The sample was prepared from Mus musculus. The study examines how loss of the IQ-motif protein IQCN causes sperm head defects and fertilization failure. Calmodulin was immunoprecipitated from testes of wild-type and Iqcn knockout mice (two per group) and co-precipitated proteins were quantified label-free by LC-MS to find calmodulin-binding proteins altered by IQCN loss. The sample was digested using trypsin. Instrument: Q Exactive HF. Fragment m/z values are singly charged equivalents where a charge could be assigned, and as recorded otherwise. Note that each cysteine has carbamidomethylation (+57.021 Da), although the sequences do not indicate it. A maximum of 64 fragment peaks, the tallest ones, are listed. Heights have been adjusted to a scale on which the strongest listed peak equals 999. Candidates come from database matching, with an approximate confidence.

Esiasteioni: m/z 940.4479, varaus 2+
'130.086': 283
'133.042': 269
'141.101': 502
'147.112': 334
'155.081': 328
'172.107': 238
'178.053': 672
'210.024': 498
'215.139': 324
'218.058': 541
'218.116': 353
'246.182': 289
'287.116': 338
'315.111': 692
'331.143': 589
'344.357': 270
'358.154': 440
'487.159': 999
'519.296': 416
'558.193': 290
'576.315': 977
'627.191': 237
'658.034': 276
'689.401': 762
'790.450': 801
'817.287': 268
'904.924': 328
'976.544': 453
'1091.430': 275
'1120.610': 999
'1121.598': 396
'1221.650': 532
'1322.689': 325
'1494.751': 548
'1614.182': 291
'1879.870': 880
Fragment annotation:
- y1 +K, 147.112
- y2 +V, 246.182
- y4 +CL, 519.296
- y5 +G, 576.315
- y6 +L, 689.401
- y7 +T, 790.450
- y9 +SV, 976.544
- y11 +GS, 1120.610
- y12 +T, 1221.650
- y13 +T, 1322.689
- y15 +GD, 1494.751
- y18++ +PGC, 904.924
- b6, 558.193
- y1-NH3, 130.086
- a2, 141.101
- PG internal, 155.081
- TL internal, 215.139
- GC internal, 218.058
- PGC internal, 315.111
- LGC internal, 331.143
- PGCGD internal, 487.159
- imm. C(cam), 133.042
Peptide call: APGCGDTTGSSVTLGCLVK
Probability correct: 99%
Modified residues: only the fixed ones
Calculated monoisotopic mass: 1878.8815 Da
Error: -0.2 ppm
Intensity explained: 68%
Cleavages seen: 12 of 18
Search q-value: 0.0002
Precursor neutral mass: 1878.881 Da
Order taken from the database: P2-C4, G5-D6, G9-S10, S11-V12, C16-L17